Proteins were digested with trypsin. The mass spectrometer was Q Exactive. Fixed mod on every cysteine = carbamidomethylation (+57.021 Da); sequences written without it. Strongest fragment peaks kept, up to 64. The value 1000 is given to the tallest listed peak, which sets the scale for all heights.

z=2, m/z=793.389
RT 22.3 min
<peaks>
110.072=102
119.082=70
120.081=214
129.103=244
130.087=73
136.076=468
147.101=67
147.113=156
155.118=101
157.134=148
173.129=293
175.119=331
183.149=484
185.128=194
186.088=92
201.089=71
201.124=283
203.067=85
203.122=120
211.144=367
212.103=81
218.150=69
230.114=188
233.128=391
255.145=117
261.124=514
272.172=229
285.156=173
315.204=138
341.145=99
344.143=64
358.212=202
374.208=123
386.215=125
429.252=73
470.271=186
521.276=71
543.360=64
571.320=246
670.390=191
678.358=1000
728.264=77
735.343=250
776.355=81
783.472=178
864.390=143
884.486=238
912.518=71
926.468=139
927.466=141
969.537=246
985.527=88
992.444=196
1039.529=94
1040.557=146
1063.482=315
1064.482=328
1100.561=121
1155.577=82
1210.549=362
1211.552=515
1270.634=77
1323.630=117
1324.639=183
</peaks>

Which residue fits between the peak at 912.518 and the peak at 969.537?
It works out to 57.019, which fits glycine (G) (residue mass 57.021).

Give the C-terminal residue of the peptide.
That is arginine (R).

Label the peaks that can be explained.
- 175.119: y1
- 203.067: b2
- 255.145: y2-NH3
- 272.172: y2
- 470.271: y4
- 571.320: y5
- 670.390: y6
- 783.472: y7
- 912.518: y8
- 969.537: y9
- 1270.634: y12

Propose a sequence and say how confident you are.
SDLDDAGEIVTPTPR
How sure: 99%
Alternatives: none close

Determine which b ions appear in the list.
b2.